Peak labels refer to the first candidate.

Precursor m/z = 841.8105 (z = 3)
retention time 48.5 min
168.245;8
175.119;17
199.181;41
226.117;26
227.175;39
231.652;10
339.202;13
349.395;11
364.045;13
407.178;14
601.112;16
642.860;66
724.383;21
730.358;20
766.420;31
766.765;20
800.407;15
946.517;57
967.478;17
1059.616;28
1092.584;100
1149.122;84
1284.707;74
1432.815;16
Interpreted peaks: 175.119 = y1 | 199.181 = a2 | 226.117 = int. PQ | 227.175 = b2 | 339.202 = int. PQL | 642.860 = y11^2 | 766.420 = y20^3 | 946.517 = y8 | 1092.584 = y19^2 | 1149.122 = y20^2 | 1284.707 = y11
Ranking:
* LLIGTLSHEKFPQLSTEIVLER, high
PTMs: none | Calculated monoisotopic mass: 2522.4108 Da | Intensity explained: 72% | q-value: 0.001 | Measured neutral mass: 2522.410 Da

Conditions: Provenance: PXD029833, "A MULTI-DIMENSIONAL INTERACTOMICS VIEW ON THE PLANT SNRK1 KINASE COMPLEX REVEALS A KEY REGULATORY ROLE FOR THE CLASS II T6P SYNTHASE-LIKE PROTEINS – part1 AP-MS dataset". Taxon: Arabidopsis thaliana. Digested with trypsin.